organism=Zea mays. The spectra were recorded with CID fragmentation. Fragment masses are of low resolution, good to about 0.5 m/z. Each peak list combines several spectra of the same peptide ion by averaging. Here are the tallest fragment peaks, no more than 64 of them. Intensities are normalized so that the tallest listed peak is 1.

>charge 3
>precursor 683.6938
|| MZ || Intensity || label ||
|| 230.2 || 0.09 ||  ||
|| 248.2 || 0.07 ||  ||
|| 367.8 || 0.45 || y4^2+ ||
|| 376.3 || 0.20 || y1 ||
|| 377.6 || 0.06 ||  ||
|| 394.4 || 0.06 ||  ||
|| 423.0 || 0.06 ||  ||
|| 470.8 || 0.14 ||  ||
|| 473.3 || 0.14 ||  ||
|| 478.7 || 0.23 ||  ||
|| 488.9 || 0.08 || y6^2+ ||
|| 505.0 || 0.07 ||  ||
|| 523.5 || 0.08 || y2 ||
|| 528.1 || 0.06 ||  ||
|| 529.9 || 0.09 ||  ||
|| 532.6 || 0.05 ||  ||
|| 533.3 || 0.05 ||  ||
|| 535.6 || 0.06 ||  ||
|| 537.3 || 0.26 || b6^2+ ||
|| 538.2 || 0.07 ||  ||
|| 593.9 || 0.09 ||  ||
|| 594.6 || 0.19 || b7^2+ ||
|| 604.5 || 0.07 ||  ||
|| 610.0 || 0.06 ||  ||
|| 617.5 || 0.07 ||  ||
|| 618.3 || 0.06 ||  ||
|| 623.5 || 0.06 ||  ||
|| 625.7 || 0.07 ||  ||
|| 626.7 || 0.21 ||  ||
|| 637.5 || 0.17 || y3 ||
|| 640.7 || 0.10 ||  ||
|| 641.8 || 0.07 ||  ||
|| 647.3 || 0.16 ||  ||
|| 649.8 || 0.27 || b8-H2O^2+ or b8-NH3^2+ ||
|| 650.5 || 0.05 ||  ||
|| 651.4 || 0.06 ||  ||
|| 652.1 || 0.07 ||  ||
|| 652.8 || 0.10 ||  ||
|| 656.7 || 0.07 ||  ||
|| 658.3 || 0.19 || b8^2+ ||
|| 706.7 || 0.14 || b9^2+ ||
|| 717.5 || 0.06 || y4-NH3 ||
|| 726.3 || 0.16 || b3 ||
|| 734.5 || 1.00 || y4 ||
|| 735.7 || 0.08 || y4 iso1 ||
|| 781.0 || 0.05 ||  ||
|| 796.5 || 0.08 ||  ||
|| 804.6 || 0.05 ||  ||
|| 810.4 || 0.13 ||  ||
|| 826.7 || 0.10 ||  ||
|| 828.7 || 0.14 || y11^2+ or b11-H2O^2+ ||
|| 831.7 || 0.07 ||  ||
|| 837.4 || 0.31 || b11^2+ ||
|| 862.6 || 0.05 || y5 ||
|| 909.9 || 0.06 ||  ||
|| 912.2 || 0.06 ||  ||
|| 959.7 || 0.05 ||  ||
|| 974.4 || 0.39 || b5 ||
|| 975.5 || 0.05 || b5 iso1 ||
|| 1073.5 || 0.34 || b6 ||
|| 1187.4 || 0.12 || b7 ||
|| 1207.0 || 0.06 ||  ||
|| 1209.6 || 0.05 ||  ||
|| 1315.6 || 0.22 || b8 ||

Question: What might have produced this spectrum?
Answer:
  [+229.1629]-YFWTM[+15.9949]VNQPNFK[+229.1629]	0.95

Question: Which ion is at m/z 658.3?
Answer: It is b8^2+ at m/z 658.3: the first 8 residues (YFWTMVNQ), charge 2+.

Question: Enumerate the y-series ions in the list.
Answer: y1, y2, y3, y4, y5 and y6.

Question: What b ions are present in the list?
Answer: b3, b5, b6, b7, b8, b9 and b11.